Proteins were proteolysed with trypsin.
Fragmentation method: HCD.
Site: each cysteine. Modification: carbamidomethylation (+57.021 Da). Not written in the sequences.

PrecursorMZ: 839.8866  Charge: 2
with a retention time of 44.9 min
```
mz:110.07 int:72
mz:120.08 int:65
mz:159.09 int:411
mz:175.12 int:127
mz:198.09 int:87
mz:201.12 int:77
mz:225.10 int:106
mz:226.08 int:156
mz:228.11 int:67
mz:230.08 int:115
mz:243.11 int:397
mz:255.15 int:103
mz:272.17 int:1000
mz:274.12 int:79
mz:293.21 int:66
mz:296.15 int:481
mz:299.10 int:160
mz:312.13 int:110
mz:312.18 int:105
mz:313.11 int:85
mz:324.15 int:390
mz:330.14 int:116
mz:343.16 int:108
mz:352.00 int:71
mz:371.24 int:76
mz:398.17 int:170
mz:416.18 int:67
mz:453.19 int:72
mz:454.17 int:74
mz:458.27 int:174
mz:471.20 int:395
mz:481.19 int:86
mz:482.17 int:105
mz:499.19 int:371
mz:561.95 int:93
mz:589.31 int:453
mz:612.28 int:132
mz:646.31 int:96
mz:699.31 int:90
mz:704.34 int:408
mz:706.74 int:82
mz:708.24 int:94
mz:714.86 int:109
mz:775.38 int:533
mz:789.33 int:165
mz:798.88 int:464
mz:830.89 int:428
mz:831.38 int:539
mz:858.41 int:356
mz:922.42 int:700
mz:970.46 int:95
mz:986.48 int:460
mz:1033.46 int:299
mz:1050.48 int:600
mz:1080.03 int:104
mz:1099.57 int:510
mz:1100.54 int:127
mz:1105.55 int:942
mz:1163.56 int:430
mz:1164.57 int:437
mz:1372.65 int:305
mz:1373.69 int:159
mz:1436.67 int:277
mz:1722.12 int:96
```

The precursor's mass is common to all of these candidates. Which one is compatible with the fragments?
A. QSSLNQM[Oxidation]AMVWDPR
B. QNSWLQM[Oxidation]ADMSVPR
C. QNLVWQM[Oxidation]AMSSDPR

Result: B, QNSWLQM[Oxidation]ADMSVPR. Matched b and y fragment ions: 2 for A, 13 for B and 4 for C.

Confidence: 99%
Interpreted peaks: 159.09 (imm(W)), 175.12 (y1), 225.10 (b2-H2O), 226.08 (b2-NH3), 243.11 (b2), 255.15 (y2-NH3), 272.17 (y2), 274.12 (int SW), 312.13 (b3-H2O), 313.11 (b3-NH3), 330.14 (b3), 371.24 (y3), 458.27 (y4), 499.19 (b4-NH3), 589.31 (y5), 612.28 (b5-NH3), 704.34 (y6), 775.38 (y7), 830.89 (prec-H2O^2+), 831.38 (prec-NH3^2+), 858.41 (y8-CH4SO), 922.42 (y8), 986.48 (y9-CH4SO), 1033.46 (y9-NH3), 1050.48 (y9), 1163.56 (y10), 1164.57 (y10 isotope), 1436.67 (y12)